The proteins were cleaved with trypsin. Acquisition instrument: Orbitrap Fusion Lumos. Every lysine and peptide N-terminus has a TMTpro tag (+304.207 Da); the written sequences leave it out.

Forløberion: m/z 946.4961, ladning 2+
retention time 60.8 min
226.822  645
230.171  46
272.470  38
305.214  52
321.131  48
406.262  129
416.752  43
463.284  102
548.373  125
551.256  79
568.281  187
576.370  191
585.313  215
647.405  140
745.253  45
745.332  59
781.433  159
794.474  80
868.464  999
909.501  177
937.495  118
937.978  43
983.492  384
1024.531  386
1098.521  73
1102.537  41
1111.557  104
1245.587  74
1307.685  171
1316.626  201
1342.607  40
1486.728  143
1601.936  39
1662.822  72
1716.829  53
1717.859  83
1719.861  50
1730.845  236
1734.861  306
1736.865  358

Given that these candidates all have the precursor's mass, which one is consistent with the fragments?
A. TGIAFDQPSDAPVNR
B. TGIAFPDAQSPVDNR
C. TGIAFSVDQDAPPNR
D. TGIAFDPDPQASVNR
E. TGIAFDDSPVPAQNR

TGIAFDDSPVPAQNR, choice E. Looking at matched b and y ions, we get 12 for A, 10 for B, 10 for C, 12 for D and 17 for E.

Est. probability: 0.99
Annotation:
- y8, 868.464
- b7, 1024.531
- y9, 983.492
- y5, 585.313
- y12, 1316.626
- b3, 576.370
- y5-NH3, 568.281
- b6, 909.501
- b10, 1307.685
- y7, 781.433
- y14, 1486.728
- b4, 647.405
- b1, 406.262
- a3, 548.373
- precursor-H2O^2, 937.495
- b8, 1111.557
- b2, 463.284
- b5, 794.474
- y11, 1245.587
- y10, 1098.521
- tag ion, 305.214
- precursor-NH3^2, 937.978